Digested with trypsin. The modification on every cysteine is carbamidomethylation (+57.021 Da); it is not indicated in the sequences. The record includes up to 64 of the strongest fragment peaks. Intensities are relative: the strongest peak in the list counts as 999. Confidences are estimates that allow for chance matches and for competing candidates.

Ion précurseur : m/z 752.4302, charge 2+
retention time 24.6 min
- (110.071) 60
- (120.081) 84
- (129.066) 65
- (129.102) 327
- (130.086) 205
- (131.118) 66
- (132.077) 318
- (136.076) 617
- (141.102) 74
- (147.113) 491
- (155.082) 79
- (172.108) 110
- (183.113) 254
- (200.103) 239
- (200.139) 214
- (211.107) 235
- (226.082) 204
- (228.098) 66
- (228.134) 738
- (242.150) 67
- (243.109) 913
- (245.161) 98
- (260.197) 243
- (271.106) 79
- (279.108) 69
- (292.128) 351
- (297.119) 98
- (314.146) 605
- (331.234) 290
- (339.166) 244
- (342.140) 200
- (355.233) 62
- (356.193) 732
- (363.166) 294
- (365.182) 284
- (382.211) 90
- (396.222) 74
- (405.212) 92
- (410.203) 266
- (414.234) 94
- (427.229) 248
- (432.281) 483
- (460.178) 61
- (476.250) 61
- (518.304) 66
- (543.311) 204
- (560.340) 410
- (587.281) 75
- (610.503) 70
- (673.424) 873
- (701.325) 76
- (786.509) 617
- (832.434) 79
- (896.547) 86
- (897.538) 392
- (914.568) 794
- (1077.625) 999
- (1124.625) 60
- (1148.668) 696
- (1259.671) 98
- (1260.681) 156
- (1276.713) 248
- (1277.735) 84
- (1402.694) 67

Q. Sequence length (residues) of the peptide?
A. The peptide has 13 residues.

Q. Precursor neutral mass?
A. It is 1502.846 Da, since (m/z − 1.00728) × 2 gives that value.

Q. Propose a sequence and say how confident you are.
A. LNQAYQILQTALK [85%]; INQAYQILQTALK [15%]
I/L variants: identical fragment masses.

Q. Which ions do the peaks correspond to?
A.
* 1077.625 = y9
* 243.109 = internal NQ
* 673.424 = y6
* 914.568 = y8
* 228.134 = b2
* 356.193 = b3
* 1148.668 = y10
* 136.076 = Imm-Y
* 786.509 = y7
* 314.146 = internal NQA
* 147.113 = y1
* 432.281 = y4
* 560.340 = y5
* 897.538 = y8-17
* 292.128 = internal YQ
* 129.102 = y1-18
* 363.166 = internal QAY
* 331.234 = y3
* 410.203 = b4-17
* 427.229 = b4
* 339.166 = b3-17
* 260.197 = y2
* 200.103 = internal QA
* 211.107 = b2-17
* 200.139 = a2
* 130.086 = y1-17
* 543.311 = y5-17
* 172.108 = internal QA-28
* 414.234 = internal LQTA
* 405.212 = internal YQI
* 701.325 = b6-17
* 242.150 = internal QI
* 355.233 = internal QIL
* 476.250 = internal AYQI